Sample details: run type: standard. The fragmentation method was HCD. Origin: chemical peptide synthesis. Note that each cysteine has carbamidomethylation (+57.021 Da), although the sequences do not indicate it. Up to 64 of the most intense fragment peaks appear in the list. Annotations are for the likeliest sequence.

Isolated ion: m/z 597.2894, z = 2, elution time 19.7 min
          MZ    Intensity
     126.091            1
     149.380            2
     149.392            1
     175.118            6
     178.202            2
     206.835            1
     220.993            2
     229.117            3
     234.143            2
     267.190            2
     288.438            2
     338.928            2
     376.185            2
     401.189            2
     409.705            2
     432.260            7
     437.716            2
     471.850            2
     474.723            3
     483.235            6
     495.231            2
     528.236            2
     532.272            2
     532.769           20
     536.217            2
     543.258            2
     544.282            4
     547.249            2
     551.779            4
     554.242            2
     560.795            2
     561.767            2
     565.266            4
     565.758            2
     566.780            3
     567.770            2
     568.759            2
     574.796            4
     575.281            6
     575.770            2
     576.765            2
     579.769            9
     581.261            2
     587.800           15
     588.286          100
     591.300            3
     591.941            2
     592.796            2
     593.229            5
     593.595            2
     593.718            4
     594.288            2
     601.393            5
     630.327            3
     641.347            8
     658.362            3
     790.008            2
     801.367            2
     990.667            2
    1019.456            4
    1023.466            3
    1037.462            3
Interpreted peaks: 588.286 (p-H2O++); 532.769 (y(8)++); 432.260 (y(3)+); 483.235 (y(7)++); 175.118 (y(1)+); 1019.456 (b(8)+); 544.282 (y(4)-NH3+); 658.362 (y(5)+); 229.117 (b(2)+); 474.723 (y(7)-NH3++); 376.185 (b(3)+); 536.217 (b(4)+); 801.367 (y(6)-NH3+); 401.189 (y(6)-NH3++); 409.705 (y(6)++)
Proposed sequence: EVFCPETRR
P(correct): 99%
Other possibilities: none close
Modifications: only the fixed ones; Calculated monoisotopic mass: 1192.5659 Da; Precursor error: -1.4 ppm; Share of listed intensity explained: 54%; Neutral mass: 1192.564 Da; Residues whose order the peaks leave open: P5-E6, T7-R8